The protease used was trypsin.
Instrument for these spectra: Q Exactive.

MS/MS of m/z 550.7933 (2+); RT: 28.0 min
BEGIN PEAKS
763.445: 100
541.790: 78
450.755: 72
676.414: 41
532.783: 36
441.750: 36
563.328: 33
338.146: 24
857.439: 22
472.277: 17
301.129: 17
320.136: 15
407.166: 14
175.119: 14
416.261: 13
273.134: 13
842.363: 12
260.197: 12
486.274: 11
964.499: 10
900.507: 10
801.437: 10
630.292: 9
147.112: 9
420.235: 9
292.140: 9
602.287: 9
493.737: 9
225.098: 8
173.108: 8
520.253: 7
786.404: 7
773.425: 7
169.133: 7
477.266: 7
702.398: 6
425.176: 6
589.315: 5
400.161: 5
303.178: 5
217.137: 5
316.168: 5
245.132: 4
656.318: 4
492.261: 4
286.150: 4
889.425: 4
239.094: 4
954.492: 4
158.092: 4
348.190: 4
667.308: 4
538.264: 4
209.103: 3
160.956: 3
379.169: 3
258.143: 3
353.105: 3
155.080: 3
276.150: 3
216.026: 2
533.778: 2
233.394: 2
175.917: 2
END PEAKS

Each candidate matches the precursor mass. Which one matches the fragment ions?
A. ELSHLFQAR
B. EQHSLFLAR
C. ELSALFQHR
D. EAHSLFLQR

It's D: EAHSLFLQR. Totals of matched b and y ions: 2 for A, 2 for B, 2 for C and 12 for D.

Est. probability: 0.99
Labelled peaks:
- 175.119: y1
- 303.178: y2
- 416.261: y3
- 563.328: y4
- 676.414: y5
- 763.445: y6
- 900.507: y7
- 450.755: y7^2
- 486.274: y8^2
- 338.146: b3
- 425.176: b4
- 538.264: b5
- 158.092: y1-17
- 286.150: y2-17
- 441.750: y7-18^2
- 477.266: y8-18^2
- 320.136: b3-18
- 407.166: b4-18
- 520.253: b5-18
- 541.790: prec-18^2
- 209.103: int. AH
- 225.098: int. HS
- 348.190: int. SLF
Further peaks fit a co-eluting peptide: HYSELPDIK (2+, m/z 551.28): y1 147.112, y2 260.197, b2 301.129, y4 472.277, y7 801.437, b7 842.363, y8 964.499